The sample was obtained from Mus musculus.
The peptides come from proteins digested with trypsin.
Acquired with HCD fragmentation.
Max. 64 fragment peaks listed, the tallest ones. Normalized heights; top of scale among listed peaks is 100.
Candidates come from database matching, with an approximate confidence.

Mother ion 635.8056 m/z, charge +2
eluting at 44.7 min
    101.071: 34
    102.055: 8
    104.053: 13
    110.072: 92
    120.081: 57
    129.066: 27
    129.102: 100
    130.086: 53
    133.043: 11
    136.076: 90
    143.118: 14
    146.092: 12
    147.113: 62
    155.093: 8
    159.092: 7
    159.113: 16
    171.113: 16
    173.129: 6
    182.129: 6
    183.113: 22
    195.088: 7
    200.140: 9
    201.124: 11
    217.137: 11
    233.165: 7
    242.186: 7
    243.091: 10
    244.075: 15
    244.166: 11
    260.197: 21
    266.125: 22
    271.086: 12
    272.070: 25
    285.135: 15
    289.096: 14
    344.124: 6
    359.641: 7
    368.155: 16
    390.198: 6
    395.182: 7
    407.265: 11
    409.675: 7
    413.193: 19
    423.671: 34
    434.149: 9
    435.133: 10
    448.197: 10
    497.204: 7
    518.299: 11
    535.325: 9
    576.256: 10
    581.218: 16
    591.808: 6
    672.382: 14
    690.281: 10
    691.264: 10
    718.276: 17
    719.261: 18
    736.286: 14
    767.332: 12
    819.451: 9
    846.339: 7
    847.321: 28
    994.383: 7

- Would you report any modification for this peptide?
  Yes, carbamidomethylation on C2.

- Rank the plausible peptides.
  QC[Carbamidomethyl]YFHQFLK
Probability: 0.99
Could also be: nothing close

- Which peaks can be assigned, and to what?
  147.113 (y(1) +K), 260.197 (y(2) +L), 407.265 (y(3) +F), 535.325 (y(4) +Q), 672.382 (y(5) +H), 819.451 (y(6) +F), 289.096 (b(2) +QC[Carbamidomethyl]), 736.286 (b(5) +YFH), 129.102 (y(1)-H2O), 130.086 (y(1)-NH3), 242.186 (y(2)-H2O), 518.299 (y(4)-NH3), 271.086 (b(2)-H2O), 272.070 (b(2)-NH3), 434.149 (b(3)-H2O), 435.133 (b(3)-NH3), 581.218 (b(4)-H2O), 718.276 (b(5)-H2O), 719.261 (b(5)-NH3), 359.641 (b(5)-H2O²⁺), 846.339 (b(6)-H2O), 847.321 (b(6)-NH3), 423.671 (b(6)-H2O²⁺), 994.383 (b(7)-NH3), 497.204 (b(7)-H2O²⁺), 101.071 (a(1)), 266.125 (int. HQ), 285.135 (int. FH), 413.193 (int. FHQ), 448.197 (int. YFH), 576.256 (int. YFHQ), 110.072 (immonium H), 120.081 (immonium F), 133.043 (immonium C(cam)), 136.076 (immonium Y)

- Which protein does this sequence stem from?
  Amino acid transporter heavy chain SLC3A1 (Slc3a1, Q91WV7), residues 271 to 279.

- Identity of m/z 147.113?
  m/z 147.113 is assigned as y(1), that is, the last residue (K), charge 1+.

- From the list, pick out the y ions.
  y1, y2, y3, y4, y5 and y6.